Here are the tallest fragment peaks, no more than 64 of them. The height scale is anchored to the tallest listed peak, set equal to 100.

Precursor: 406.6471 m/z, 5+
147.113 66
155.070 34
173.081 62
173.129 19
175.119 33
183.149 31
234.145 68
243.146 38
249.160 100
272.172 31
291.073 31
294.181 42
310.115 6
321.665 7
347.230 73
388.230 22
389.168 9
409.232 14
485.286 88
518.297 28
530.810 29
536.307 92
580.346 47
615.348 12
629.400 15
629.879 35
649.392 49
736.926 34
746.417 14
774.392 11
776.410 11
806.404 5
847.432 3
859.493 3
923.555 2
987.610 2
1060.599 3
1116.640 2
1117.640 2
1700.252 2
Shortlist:
- LDKEKLPVHVVVDPILSK (prob. 0.99)
Modified residues: none | Formula: C94H161N23O26 | Theoretical neutral mass: 2028.1983 Da | Bond coverage: 9 of 17 | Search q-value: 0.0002 | Protein: DNA repair and recombination protein RAD54-like (Rad54l, P70270) | Organism: Mus musculus | Stretches of unproven order: L1-L6, P7-V8, V12-D13, P14-I15
Assignments:
* 147.11 = y1
* 234.15 = y2
* 243.15 = b6^3
* 347.23 = y3
* 530.81 = b9^2
* 580.35 = b10^2
* 629.88 = b11^2
* 736.93 = b13^2
* 923.56 = b8

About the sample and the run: The sample comes from Mus musculus. Sample details: material: nuclear extract; extract: GFP-trap immunoprecipitate. The proteins underwent trypsin digestion. Setup: Q Exactive HF-X, HCD.